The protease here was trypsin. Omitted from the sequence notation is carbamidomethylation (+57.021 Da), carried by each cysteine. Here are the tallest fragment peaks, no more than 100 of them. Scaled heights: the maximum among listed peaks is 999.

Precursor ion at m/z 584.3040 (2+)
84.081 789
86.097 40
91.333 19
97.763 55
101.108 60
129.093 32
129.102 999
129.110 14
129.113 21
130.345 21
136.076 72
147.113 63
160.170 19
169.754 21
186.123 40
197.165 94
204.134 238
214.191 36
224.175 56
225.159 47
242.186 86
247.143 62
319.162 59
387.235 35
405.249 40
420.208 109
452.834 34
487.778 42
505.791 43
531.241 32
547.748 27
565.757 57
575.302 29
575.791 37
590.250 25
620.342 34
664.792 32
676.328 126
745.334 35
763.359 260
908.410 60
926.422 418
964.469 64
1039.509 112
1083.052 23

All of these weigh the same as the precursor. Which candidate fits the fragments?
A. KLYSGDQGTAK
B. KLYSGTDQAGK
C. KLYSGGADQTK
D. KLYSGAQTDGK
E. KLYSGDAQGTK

Which one? D, KLYSGAQTDGK. Matched b and y ions stand at 7 for A, 9 for B, 7 for C, 12 for D and 7 for E.

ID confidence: very strong
Peak identities: 84.081 [imm. K-NH3] | 86.097 [imm. L/I] | 101.108 [a1] | 129.102 [y1-H2O] | 136.076 [imm. Y] | 147.113 [y1] | 186.123 [y2-H2O] | 204.134 [y2] | 214.191 [a2] | 224.175 [b2-H2O] | 225.159 [b2-NH3] | 242.186 [b2] | 319.162 [y3] | 387.235 [b3-H2O] | 405.249 [b3] | 420.208 [y4] | 531.241 [y5-NH3] | 575.302 [p-H2O++] | 575.791 [p-NH3++] | 620.342 [b6] | 676.328 [y7] | 763.359 [y8] | 908.410 [y9-H2O] | 926.422 [y9] | 964.469 [b9] | 1039.509 [y10]